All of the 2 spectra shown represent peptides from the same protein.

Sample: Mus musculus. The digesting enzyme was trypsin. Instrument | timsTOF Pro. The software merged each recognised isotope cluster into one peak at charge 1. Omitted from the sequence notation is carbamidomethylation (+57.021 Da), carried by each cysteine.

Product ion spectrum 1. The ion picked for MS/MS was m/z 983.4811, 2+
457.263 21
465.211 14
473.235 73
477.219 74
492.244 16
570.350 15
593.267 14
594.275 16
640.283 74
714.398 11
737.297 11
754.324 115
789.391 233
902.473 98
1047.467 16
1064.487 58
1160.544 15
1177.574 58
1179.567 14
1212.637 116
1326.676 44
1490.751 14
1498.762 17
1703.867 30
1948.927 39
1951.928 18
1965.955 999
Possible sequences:
- MMK(hib)YNPNVLPVQCTGK (very likely)
Ions assigned: 465.21 y4, 477.22 b3, 492.24 int K(hib)YN, 593.27 y5, 640.28 b4, 737.30 b5-NH3, 754.32 b5, 789.39 y7, 902.47 y8, 1047.47 b8-NH3, 1064.49 b8, 1160.54 b9-NH3, 1177.57 b9, 1212.64 y11, 1326.68 y12, 1703.87 y14, 1965.96 p

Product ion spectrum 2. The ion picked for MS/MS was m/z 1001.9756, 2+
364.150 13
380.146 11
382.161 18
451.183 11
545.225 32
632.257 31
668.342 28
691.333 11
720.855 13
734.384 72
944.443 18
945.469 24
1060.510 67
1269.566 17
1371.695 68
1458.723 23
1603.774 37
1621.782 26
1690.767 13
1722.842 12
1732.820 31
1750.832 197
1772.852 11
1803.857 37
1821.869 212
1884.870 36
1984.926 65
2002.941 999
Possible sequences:
- TEISFRPNDPK(hib)SYEAY (very likely)
Ions assigned: 364.15 y3-H2O, 380.15 int SYE, 382.16 y3, 451.18 int SYEA, 545.23 y4, 632.26 y5, 691.33 int PK(hib)SYE, 720.86 b12-H2O++, 734.38 b6, 1060.51 b9, 1269.57 y10, 1371.70 b11, 1458.72 b12, 1603.77 b13-H2O, 1621.78 b13, 1722.84 a14, 1732.82 b14-H2O, 1750.83 b14, 1772.85 y14, 1803.86 b15-H2O, 1821.87 b15, 1884.87 y15-NH3, 2002.94 p

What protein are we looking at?
Sodium/potassium-transporting ATPase subunit beta-1 (Atp1b1, P14094).

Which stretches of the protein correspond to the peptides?
TEISFRPNDPKSYEAY (86-101), MMKYNPNVLPVQCTGK (202-217).

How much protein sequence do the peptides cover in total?
Coverage = 32/304 residues = 11%.